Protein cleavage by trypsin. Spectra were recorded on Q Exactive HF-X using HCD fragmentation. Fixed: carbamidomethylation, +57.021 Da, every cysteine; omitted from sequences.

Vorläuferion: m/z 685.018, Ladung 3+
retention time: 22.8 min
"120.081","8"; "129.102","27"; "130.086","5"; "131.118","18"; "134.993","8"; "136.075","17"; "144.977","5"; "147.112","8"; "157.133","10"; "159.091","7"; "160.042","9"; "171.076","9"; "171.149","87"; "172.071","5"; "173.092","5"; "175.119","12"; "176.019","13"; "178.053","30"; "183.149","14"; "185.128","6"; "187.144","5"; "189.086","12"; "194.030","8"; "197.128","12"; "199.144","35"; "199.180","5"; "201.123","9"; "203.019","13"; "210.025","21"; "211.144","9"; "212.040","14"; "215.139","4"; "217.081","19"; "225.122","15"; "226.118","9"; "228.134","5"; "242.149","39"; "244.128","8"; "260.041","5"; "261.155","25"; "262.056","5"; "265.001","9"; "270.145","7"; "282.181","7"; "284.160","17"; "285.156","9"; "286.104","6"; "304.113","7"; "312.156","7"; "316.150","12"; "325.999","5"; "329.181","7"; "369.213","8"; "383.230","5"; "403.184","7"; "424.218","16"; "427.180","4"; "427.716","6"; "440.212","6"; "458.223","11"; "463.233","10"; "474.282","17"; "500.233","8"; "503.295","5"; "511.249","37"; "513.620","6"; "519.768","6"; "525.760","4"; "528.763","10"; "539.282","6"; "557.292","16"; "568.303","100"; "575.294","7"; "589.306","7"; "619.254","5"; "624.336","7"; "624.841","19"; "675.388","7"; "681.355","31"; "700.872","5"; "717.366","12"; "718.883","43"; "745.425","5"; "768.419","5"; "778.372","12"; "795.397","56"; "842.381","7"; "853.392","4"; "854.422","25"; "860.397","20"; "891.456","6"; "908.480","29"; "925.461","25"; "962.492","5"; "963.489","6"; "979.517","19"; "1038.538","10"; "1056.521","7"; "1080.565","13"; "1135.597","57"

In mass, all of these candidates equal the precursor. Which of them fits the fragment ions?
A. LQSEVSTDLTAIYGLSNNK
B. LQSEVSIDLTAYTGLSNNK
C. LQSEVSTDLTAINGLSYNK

Candidate C, LQSEVSTDLTAINGLSYNK.

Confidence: confident
Fragment matches: {"147.112": "y1", "261.155": "y2", "424.218": "y3", "511.249": "y4", "624.336": "y5", "681.355": "y6", "795.397": "y7", "908.480": "y8", "979.517": "y9", "1080.565": "y10", "242.149": "b2", "329.181": "b3", "458.223": "b4", "557.292": "b5", "860.397": "b8", "129.102": "y1-H2O", "130.086": "y1-NH3", "244.128": "y2-NH3", "778.372": "y7-NH3", "891.456": "y8-NH3", "962.492": "y9-NH3", "854.422": "y16-NH3++", "225.122": "b2-NH3", "312.156": "b3-NH3", "440.212": "b4-H2O", "539.282": "b5-H2O", "842.381": "b8-H2O", "1056.521": "b10-H2O", "285.156": "internal-ING", "286.104": "internal-STD-H2O", "304.113": "internal-STD", "316.150": "internal-SEV", "403.184": "internal-SEVS", "136.075": "immonium Y", "963.489": "y9-NH3 iso1"}